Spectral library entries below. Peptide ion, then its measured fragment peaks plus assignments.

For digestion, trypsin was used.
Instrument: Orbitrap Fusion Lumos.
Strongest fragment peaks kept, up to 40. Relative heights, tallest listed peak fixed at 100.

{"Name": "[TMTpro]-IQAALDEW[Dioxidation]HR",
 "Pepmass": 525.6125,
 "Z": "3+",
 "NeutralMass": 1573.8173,
 "mz_array": [136.075,175.118,226.814,226.830,229.118,230.169,273.682,305.214,309.201,312.178,376.251,387.661,390.303,418.298,435.323,451.319,505.293,508.340,513.220,530.246,546.356,589.401,605.359,617.394,623.368,640.361,659.288,668.356,688.431,753.445,757.290,774.232,774.315,781.440,793.476,794.476,838.462,887.398,958.438,1029.474],
 "intensity_array": [24,15,27,23,6,9,20,18,10,9,14,6,9,60,15,29,65,72,24,12,64,6,12,55,69,21,33,100,30,7,7,5,68,20,7,8,52,36,11,11],
 "assignment": ["","y1","","","int(LD)","","","tag ion","","y2","","y5(2+)","a1","b1","","","","","y3-NH3","y3","b2","a3","","b3","","","y4","","b4","","y5-NH3","","y5","","","","","y6","y7","y8"]}
How sure: probable

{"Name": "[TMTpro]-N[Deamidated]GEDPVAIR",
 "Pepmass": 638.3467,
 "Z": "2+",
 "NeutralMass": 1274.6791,
 "mz_array": [175.119,226.821,230.170,268.165,271.176,288.203,305.215,323.224,342.213,353.255,359.240,381.249,409.696,420.241,537.349,538.334,555.360,606.305,649.349,670.387,703.320,721.332,818.382,856.450,917.452,925.472,971.476,988.488,1046.516,1097.520,1101.560,1103.536,1114.548,1117.554,1118.557,1120.564],
 "intensity_array": [8,5,2,3,1,1,2,2,3,1,1,2,4,16,2,4,100,2,1,3,1,36,1,24,2,1,3,4,2,2,1,2,14,2,9,11],
 "assignment": ["y1","","","int(PVA)","y2-NH3","y2","tag ion","","y3-NH3","","y3","int(PVAI)","","b1","","y5-NH3","y5","b3","","y6","b4-H2O","b4","b5","y8","b6","","","b7","","","","","","","",""]}
How sure: confident

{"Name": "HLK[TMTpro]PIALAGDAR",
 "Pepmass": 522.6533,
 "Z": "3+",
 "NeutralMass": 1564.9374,
 "mz_array": [110.071,175.119,211.144,223.155,226.813,226.830,230.170,235.118,246.156,251.150,282.181,301.059,305.214,312.177,333.225,342.231,388.288,447.298,451.319,461.303,489.239,491.292,493.298,510.324,513.799,546.394,574.387,602.323,658.403,673.361,704.918,705.424,714.948,733.418,786.447,883.502,887.461,889.475,1155.661,1161.688],
 "intensity_array": [56,36,11,68,33,34,16,10,68,58,10,9,57,26,68,25,50,8,27,27,12,10,7,10,9,8,13,19,43,32,8,12,11,13,11,100,13,21,18,10],
 "assignment": ["Imm-H","y1","int(PI)","a2","","","","","y2","b2","int(PIA)","","tag ion","","b3-H2O(2+)","b3(2+)","","b5(2+)","","","y5","","","","","int(LK[TMTpro])","","y6","y10(2+)","y7","","","y11(2+)","","y8","y9","","","",""]}
How sure: confident